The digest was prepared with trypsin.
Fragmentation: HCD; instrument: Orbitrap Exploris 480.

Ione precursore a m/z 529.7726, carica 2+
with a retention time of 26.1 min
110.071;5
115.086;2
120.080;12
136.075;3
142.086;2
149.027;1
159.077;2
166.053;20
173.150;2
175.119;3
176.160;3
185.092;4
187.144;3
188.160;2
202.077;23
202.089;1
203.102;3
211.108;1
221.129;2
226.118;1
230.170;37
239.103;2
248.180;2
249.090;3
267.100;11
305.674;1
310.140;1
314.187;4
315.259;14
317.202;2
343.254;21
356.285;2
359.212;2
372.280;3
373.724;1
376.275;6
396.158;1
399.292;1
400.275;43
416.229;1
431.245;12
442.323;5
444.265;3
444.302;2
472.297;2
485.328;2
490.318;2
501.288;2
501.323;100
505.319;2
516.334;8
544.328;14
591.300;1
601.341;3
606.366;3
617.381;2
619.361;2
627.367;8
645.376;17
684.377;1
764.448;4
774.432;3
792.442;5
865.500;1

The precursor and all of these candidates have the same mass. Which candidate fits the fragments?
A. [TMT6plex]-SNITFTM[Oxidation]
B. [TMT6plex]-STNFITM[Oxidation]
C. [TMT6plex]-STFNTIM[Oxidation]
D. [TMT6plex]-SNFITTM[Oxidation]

Answer: A

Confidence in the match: near certain, 99%
Peak annotations:
* 120.080 = Imm-F
* 166.053 = y1
* 203.102 = y2-CH4SO
* 230.170 = tag ion
* 249.090 = y2-H2O
* 267.100 = y2
* 317.202 = b1
* 396.158 = y3-H2O
* 431.245 = b2
* 516.334 = a3
* 544.328 = b3
* 617.381 = a4
* 627.367 = b4-H2O
* 645.376 = b4
* 764.448 = a5
* 774.432 = b5-H2O
* 792.442 = b5